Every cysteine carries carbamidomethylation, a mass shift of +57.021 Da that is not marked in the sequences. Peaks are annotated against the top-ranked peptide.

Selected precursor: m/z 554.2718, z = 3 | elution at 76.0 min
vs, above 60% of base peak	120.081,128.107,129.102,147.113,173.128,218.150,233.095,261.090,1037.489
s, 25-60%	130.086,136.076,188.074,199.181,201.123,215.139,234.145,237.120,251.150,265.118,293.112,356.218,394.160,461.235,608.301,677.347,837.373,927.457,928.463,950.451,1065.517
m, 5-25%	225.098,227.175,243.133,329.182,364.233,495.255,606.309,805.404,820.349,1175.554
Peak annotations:
y1 147.113
y2 218.150
y4 461.235
y5 608.301
y7 837.373
y8 950.451
y9 1037.489
b2 261.090
y1-H2O 129.102
y1-NH3 130.086
y2-NH3 201.123
y3-H2O 329.182
y7-NH3 820.349
b5-H2O 606.309
a2 233.095
int(LL-CO) 199.181
int(EL-CO) 215.139
int(HS) 225.098
int(LL) 227.175
int(EL) 243.133
int(LH) 251.150
int(ELL) 356.218
int(LLH) 364.233
immonium F 120.081
Candidate sequences:
- MELLHSINDFNEAK - 99%
Molecular formula: C72H113N19O24S | From protein: Glutamate-1-semialdehyde 2,1-aminomutase (hemL, P56115) | Species: Helicobacter pylori | Stretches of unproven order: M1-E2, L3-H5, N8-D9, N11-E12

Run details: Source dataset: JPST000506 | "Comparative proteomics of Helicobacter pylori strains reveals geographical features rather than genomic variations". Conditions of this sample: organism: Helicobacter pylori. Enzyme: trypsin.